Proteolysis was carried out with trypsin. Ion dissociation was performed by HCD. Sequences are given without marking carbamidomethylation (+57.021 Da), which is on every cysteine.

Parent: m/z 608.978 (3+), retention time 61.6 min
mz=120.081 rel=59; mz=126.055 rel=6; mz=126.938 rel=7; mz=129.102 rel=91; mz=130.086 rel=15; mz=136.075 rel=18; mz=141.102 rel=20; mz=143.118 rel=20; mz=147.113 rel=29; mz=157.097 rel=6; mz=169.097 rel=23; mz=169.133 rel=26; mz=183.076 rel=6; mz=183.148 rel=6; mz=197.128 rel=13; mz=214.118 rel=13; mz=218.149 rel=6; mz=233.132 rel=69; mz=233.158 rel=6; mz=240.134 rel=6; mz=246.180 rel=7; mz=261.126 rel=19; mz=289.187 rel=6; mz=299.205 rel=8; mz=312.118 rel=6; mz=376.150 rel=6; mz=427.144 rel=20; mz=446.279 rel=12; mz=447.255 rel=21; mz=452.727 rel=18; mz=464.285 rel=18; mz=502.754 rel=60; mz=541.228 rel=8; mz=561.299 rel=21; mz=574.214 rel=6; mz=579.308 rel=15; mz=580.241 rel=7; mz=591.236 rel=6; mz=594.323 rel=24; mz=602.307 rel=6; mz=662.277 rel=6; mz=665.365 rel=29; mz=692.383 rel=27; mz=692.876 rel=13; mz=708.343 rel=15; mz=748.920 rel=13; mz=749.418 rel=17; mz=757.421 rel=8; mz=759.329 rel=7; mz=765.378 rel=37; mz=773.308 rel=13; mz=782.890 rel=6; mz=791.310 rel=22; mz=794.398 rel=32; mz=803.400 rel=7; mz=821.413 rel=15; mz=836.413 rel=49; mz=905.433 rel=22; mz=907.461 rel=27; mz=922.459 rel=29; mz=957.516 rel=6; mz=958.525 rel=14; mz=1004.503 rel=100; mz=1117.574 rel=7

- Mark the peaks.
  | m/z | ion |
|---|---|
| 147.113 | y1 +K |
| 246.180 | y2 +V |
| 464.285 | y4 +FA |
| 579.308 | y5 +D |
| 765.378 | y7 +GE |
| 836.413 | y8 +A |
| 907.461 | y9 +A |
| 1004.503 | y10 +P |
| 502.754 | y10++ |
| 782.890 | y15++ |
| 261.126 | b2 +M[Oxidation]L |
| 376.150 | b3 +D |
| 580.241 | b5 +GF |
| 708.343 | b6 +K |
| 821.413 | b7 +I |
| 1117.574 | b11 |
| 129.102 | y1-H2O |
| 130.086 | y1-NH3 |
| 299.205 | y3-H2O |
| 447.255 | y4-NH3 |
| 561.299 | y5-H2O |
| 197.128 | b2-CH4SO |
| 757.421 | b7-CH4SO |
| 803.400 | b7-H2O |
| 233.132 | a2 |
| 141.102 | internal PA-CO |
| 169.097 | internal PA |
| 240.134 | internal PAA |
| 120.081 | imm. F |

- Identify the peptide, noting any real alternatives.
  M[Oxidation]LDGFKIPAAGEDFAVK
Probability: 99%
Probably mixed in: EAEDFQAIQEAFSAAAK, 3+, precursor 609.29. Ions: y2 218.149, y3 289.187, y6 594.323, y8 794.398, y9 922.459